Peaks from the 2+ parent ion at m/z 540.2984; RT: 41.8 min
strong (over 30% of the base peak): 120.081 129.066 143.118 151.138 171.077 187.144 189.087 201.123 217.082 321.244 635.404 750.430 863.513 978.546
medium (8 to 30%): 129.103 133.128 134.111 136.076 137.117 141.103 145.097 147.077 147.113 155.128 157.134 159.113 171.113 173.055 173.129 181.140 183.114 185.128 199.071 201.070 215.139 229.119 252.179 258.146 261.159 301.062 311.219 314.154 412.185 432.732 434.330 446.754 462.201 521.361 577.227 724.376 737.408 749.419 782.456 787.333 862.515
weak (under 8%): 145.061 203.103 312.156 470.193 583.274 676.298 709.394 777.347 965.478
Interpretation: TDLDNSIGIK(+4), probability 0.99
PTMs: a SILAC label on K10 | Chemical formula: C45H74[2H]4N12O18 | Calculated mass: 1078.5808 Da | Precursor error: +1.3 ppm | Matched intensity: 56% | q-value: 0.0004 | Taxon: Homo sapiens | Residues the ladder does not order: G8-I9
Peak annotations: 151.138 -> y1, 321.244 -> y3, 434.330 -> y4, 521.361 -> y5, 635.404 -> y6, 750.430 -> y7, 863.513 -> y8, 978.546 -> y9, 217.082 -> b2, 133.128 -> y1-H2O, 134.111 -> y1-NH3, 252.179 -> y5-H2O²⁺, 199.071 -> b2-H2O, 312.156 -> b3-H2O, 189.087 -> a2, 143.118 -> IG-CO internal, 171.113 -> IG internal, 173.129 -> SI-CO internal, 183.114 -> SI-H2O internal, 201.123 -> SI internal, 229.119 -> DL internal, 258.146 -> SIG internal

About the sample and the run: The material is from Homo sapiens. Experimental condition: strain: HAP1; material: cells; dose: 5 µM; time: 4 hours; extract: diGly (ubiquitin remnant) peptide enrichment. Proteins were cut into peptides with trypsin. Tandem mass spectra were obtained on Q Exactive Plus by means of HCD fragmentation.